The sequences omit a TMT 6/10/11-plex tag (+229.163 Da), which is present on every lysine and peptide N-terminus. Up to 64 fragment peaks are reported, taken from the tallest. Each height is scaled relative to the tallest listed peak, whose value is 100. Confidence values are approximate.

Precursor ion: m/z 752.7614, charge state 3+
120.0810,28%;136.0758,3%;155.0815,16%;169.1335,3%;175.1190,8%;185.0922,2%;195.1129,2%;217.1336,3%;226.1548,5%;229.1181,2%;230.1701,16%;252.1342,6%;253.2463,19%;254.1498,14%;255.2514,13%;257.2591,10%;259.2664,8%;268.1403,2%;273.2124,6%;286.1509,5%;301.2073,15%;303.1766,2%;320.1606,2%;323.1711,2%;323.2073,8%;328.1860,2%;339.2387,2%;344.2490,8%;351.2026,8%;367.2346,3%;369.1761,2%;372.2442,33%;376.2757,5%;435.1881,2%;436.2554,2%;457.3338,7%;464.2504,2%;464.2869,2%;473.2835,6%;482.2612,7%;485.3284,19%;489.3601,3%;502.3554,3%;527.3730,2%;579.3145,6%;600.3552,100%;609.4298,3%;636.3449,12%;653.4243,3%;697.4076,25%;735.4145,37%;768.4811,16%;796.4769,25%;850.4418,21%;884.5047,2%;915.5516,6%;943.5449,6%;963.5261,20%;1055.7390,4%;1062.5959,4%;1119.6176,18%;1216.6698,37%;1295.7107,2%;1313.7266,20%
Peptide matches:
1) AAIDPVFPPGVIDVYGIQR 0.99
Modified residues: only the fixed ones; Elemental formula: C103[13C]4H167N24[15N]O28; Bonds covered: 17 of 18; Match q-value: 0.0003; Order taken from the database: G16-I17
Matched peaks:
| m/z | ion |
|---|---|
| 600.3552 | b4 |
| 735.4145 | y6 |
| 1216.6698 | y11 |
| 372.2442 | b2 |
| 120.0810 | immonium F |
| 796.4769 | b6 |
| 697.4076 | b5 |
| 850.4418 | y7 |
| 963.5261 | y8 |
| 1313.7266 | y12 |
| 485.3284 | b3 |
| 1119.6176 | y10 |
| 230.1701 | tag ion |
| 155.0815 | int(PG) |
| 768.4811 | a6 |
| 301.2073 | b1 |
| 254.1498 | int(PGV) |
| 636.3449 | y5 |
| 351.2026 | int(PPGV) |
| 344.2490 | a2 |
| 175.1190 | y1 |
| 482.2612 | y8^2 |
| 457.3338 | a3 |
| 473.2835 | y4 |
| 943.5449 | b7 |
| 252.1342 | int(PPG) |
| 915.5516 | a7 |
| 579.3145 | int(PPGVID) |
| 273.2124 | a1 |
| 286.1509 | y2-17 |
| 1062.5959 | y9 |
| 136.0758 | immonium Y |
| 367.2346 | int(PGVI) |
| 464.2869 | int(PPGVI) |
| 195.1129 | int(PP) |
| 328.1860 | int(VID) |
| 320.1606 | int(VYG) |
| 435.1881 | int(DVYG) |
| 229.1181 | int(ID) |
| 303.1766 | y2 |
| 1295.7107 | y12-18 |

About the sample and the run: The sample originates from Lathyrus oleraceus subsp. oleraceus. Sample details: material: seed protein isolate. Protease: trypsin. Measured on Q Exactive.